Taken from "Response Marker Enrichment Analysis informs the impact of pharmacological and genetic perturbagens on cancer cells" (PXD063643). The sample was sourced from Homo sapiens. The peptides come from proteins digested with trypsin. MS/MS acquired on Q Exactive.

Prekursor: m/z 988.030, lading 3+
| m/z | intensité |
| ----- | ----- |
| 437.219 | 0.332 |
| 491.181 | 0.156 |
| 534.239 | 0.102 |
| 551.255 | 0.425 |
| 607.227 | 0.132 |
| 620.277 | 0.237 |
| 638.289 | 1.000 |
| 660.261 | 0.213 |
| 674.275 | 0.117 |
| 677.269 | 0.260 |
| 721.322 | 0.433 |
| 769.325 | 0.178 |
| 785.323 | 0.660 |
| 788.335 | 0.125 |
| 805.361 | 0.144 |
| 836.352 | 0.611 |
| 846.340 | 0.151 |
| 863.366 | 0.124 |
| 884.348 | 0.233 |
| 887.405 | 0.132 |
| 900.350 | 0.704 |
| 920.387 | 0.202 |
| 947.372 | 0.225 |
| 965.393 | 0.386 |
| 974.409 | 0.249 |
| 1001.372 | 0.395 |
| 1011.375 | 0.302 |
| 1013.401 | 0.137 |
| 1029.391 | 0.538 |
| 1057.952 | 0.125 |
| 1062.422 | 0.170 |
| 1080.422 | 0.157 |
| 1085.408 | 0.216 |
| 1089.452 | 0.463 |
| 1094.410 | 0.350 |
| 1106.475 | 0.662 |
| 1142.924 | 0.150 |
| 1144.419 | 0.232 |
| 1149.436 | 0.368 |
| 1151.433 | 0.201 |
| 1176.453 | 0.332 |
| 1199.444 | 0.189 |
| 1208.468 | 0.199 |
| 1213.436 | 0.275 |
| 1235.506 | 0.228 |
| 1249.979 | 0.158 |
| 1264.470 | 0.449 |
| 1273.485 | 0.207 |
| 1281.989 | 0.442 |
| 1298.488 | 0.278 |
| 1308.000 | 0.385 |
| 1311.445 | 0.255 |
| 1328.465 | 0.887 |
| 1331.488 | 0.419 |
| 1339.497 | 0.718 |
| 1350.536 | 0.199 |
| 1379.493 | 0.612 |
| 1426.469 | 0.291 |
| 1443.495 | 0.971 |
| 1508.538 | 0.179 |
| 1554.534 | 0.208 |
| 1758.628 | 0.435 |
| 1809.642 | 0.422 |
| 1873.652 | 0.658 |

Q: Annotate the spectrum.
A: y4 551.255; y5 +S 638.289; y6 +M[+15.9949] 785.323; y7 +D 900.350; y8 +E 1029.391; y9 +D 1144.419; b7 863.366; y5-H2O 620.277; y6-CH4SO 721.322; y7-CH4SO 836.352; y8-CH4SO 965.393; y8-H2O 1011.375; y9-CH4SO 1080.422; y10-H3PO4 1213.436; y10-H3PO4++ 607.227; y11-H3PO4 1328.465; y12-H3PO4 1443.495; y14-H3PO4 1758.628; y15-H3PO4 1873.652; y16-H3PO4++ 1001.372; y17-H3PO4++ 1094.410; y18-H3PO4++ 1151.433; y20-H3PO4++ 1281.989; y21-H3PO4++ 1339.497; y21-H2O++ 1379.493; b6-NH3 660.261; b7-NH3 846.340; b9-NH3 1089.452

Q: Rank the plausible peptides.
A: SVDFNNWKDWEDDS[+79.9663]DEDM[+15.9949]SNFDR
Confidence: 0.99

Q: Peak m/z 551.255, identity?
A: The signal at m/z 551.255 is annotated y4: the last 4 residues (NFDR), charge 1+.